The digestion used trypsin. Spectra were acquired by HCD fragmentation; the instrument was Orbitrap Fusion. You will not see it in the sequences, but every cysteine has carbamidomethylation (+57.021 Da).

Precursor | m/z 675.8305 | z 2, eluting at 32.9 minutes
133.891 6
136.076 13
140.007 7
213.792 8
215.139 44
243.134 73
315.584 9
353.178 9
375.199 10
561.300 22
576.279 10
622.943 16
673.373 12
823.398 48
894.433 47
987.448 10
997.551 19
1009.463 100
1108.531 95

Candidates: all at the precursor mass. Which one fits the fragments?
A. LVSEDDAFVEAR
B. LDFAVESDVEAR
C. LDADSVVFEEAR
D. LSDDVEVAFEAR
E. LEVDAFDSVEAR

E, sequence LEVDAFDSVEAR.

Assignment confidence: 0.99
Fragment matches: 1009.463 is y9; 1108.531 is y10; 243.134 is b2; 823.398 is y7; 894.433 is y8; 215.139 is a2; 561.300 is y5; 375.199 is y3